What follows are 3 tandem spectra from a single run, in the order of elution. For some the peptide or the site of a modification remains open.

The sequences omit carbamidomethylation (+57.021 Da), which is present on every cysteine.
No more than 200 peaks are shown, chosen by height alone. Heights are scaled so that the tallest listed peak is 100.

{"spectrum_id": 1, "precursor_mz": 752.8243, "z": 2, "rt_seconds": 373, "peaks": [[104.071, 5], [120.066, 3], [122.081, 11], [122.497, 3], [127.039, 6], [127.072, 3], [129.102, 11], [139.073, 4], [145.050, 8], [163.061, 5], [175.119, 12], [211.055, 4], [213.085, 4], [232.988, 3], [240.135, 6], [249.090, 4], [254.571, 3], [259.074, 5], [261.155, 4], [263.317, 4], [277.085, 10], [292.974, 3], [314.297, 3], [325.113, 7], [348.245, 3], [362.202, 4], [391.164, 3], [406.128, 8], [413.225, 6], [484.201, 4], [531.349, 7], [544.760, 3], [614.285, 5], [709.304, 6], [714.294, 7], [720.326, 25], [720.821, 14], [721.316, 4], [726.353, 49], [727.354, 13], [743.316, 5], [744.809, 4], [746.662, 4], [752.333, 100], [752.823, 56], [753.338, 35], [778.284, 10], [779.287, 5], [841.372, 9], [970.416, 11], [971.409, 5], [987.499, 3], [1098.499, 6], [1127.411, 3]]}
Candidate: M[Oxidation]EEKEDPSETHR as its M+1 isotope (prob. 99%)
Bonds covered: 7 of 11; Observed mass: 1503.634 Da (M+1 peak); Order not shown by the fragments: M1-E2, P7-E9, T10-H11
Labelled peaks: 175.119 y1, 213.085 b2-CH4SO, 249.090 a2, 259.074 b2-H2O, 277.085 b2, 406.128 b3, 413.225 y3, 614.285 y10 2+, 714.294 b6-CH4SO, 720.326 p-CH4SO 2+, 720.821 p-CH4SO 2+ isotope, 726.353 y6, 727.354 y6 isotope, 743.316 p-H2O 2+, 778.284 b6, 779.287 b6 isotope, 841.372 y7, 970.416 y8, 1098.499 y9

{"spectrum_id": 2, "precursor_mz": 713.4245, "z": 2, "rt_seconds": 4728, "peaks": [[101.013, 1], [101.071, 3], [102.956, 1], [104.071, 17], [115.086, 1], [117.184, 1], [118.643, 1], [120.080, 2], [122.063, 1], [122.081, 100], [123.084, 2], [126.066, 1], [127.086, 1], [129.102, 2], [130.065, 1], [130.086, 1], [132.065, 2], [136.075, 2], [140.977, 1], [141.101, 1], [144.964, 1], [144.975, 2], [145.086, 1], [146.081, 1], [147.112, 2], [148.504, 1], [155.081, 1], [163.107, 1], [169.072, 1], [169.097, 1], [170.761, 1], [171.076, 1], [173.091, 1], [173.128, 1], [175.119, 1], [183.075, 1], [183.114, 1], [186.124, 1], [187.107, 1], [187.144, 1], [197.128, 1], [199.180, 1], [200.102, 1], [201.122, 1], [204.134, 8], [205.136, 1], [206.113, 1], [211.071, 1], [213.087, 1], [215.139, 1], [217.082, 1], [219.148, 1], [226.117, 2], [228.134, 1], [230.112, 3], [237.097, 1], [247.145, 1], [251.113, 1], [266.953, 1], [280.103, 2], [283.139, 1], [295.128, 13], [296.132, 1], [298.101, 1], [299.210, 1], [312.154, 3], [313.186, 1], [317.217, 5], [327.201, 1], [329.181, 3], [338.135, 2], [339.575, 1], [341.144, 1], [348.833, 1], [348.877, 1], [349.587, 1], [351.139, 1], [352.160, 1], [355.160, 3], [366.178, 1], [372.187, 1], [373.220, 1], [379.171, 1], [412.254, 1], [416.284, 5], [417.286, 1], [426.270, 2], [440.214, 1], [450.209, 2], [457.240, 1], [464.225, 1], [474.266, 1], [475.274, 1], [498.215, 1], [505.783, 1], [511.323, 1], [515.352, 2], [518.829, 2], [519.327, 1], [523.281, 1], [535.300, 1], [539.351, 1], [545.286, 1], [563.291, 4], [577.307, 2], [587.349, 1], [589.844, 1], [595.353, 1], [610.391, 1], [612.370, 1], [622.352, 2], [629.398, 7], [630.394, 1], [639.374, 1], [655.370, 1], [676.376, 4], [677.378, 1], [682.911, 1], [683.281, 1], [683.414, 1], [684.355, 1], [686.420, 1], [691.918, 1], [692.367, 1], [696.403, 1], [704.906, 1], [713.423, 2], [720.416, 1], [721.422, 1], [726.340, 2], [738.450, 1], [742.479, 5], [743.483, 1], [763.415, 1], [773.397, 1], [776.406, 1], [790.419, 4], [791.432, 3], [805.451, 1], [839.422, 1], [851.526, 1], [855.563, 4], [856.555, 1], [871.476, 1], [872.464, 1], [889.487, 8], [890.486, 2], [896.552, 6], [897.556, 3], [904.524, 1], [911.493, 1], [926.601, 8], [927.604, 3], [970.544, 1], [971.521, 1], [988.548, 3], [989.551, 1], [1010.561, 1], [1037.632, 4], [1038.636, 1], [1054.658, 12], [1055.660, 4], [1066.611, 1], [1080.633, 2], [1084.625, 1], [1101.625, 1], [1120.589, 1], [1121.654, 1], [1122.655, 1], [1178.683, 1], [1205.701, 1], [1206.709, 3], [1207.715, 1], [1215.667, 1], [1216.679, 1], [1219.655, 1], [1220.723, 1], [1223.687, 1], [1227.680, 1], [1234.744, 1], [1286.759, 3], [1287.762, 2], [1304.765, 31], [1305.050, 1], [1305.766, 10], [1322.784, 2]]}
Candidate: VFGPQPLVITPTR as its M+1 isotope (prob. 35%) / GLLNIGAQPLMLGK as its M+1 isotope (prob. 10%)
The evidence is split between these peptides.
Observed mass: 1424.834 Da (M+1 peak)
Labelled peaks (best match): 101.071 Imm-Q, 120.080 Imm-F, 175.119 y1, 219.148 a2, 247.145 b2, 373.220 y3, 457.240 y4-NH3, 474.266 y4, 587.349 y5, 589.844 y11 2+, 686.420 y6, 896.552 y8, 897.556 y8 isotope, 1121.654 y10, 1122.655 y10 isotope, 1178.683 y11

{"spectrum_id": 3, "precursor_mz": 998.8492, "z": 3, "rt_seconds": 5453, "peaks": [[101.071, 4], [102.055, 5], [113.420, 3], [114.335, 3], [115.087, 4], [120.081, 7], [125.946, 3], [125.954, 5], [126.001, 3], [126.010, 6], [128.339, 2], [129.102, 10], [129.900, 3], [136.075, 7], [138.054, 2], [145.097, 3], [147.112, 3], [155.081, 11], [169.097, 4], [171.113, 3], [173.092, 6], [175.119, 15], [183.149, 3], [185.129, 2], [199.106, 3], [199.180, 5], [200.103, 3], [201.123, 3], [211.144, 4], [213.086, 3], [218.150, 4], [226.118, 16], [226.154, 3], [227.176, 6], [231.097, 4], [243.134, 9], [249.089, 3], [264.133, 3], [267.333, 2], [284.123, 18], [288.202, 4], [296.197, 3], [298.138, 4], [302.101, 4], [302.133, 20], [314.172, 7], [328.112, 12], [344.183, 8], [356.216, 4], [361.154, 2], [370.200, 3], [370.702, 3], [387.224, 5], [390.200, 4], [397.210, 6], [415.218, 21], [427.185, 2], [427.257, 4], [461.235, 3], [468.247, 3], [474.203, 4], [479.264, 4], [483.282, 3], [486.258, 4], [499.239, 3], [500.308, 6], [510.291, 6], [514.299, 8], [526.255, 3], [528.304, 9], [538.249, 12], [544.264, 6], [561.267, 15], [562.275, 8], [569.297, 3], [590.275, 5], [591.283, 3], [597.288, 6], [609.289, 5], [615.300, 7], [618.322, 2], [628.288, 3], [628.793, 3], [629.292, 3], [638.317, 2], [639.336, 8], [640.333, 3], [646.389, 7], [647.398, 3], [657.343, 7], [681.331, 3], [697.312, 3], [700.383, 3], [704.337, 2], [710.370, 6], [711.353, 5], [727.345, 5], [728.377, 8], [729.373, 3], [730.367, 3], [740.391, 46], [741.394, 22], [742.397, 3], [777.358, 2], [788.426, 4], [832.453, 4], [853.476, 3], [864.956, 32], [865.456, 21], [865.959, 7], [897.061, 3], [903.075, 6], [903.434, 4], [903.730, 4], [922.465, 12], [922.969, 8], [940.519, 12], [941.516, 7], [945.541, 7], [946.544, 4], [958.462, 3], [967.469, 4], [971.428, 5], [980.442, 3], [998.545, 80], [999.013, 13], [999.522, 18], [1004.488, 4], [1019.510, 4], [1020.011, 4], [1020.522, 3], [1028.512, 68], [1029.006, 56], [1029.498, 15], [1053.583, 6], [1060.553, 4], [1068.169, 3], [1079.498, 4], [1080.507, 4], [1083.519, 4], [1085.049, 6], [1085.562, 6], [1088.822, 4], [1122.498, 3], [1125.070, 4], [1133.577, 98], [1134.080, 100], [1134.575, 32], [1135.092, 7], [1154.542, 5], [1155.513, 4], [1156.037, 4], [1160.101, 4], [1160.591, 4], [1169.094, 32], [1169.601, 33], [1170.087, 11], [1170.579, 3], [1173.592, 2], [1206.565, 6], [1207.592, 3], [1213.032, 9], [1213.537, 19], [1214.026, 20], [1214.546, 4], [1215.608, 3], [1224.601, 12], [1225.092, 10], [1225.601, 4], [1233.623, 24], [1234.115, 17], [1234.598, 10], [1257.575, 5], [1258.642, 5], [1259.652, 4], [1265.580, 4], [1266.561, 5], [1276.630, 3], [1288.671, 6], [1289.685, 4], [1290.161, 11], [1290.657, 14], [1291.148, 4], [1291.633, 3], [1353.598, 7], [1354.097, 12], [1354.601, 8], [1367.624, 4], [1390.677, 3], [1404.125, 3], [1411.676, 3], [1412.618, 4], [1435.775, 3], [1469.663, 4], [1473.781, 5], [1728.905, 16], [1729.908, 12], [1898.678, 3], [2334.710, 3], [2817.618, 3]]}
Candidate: ATELLEAPLPDDPASGKDLDLADVTSLAR as its M+1 isotope (prob. 99%)
Bonds covered: 17 of 28; Species: Marchantia polymorpha; Observed mass: 2993.526 Da (M+1 peak); Order not shown by the fragments: A1-T2, P10-D11, P13-S15, G16-K17, D18-L19, A22-D23, V24-A28
Labelled peaks: 102.055 Imm-E, 145.097 a2, 155.081 b2-H2O, 169.097 AP internal, 173.092 b2, 175.119 y1, 183.149 PL-CO internal, 185.129 LA internal, 199.180 LL-CO internal, 201.123 VT internal, 211.144 PL internal, 213.086 PD internal, 227.176 LL internal, 231.097 TE internal, 243.134 EL internal, 284.123 b3-H2O, 298.138 EAP internal, 302.133 b3, 314.172 LEA internal, 328.112 PDD internal, 344.183 TEL internal, 356.216 ELL internal, 387.224 a4, 397.210 b4-H2O, 415.218 b4, 427.257 LLEA internal, 500.308 a5, 510.291 b5-H2O, 528.304 b5, 538.249 PLPDD internal, 639.336 b6-H2O, 640.333 b6-H2O isotope, 646.389 y6, 647.398 y6 isotope, 657.343 b6, 700.383 y13-NH3 2+, 710.370 b7-H2O, 728.377 b7, 832.453 y8, 864.956 y17 2+, 865.456 y17 2+ isotope, 865.959 y17 2+ 2nd isotope, 922.465 y18 2+, 922.969 y18 2+ isotope, 945.541 y9, 946.544 y9 isotope, 1019.510 y20-H2O 2+, 1020.011 y20-H2O 2+ isotope, 1028.512 y20 2+, 1029.006 y20 2+ isotope, 1060.553 y10, 1085.049 y21 2+, 1125.070 y22-NH3 2+, 1133.577 y22 2+, 1134.080 y22 2+ isotope, 1134.575 y22 2+ 2nd isotope, 1160.101 y23-H2O 2+, 1169.094 y23 2+, 1169.601 y23 2+ isotope, 1215.608 b24-NH3 2+, 1224.601 y24-H2O 2+, 1233.623 y24 2+, 1234.115 y24 2+ isotope, 1288.671 y12, 1289.685 y12 isotope, 1290.161 y25 2+, 1290.657 y25 2+ isotope, 1291.148 y25 2+ 2nd isotope, 1473.781 y14, 1728.905 y17, 1729.908 y17 isotope

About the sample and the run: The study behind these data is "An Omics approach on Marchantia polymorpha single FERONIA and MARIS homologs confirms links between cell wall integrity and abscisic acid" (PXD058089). The sample material stems from Marchantia polymorpha. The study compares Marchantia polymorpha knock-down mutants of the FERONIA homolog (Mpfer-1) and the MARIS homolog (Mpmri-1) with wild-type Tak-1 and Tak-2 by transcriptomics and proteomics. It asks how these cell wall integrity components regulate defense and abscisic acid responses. Recorded for this sample: run type: fraction series; material: thallus with rhizoids; pooled conditions: Tak-1, Tak-2, Mpfer-1, Mpmri-1; extract: strong cation exchange fractionation; fraction: SCX fraction 6. enzyme=trypsin. Fragmentation: HCD; instrument: Q Exactive Plus.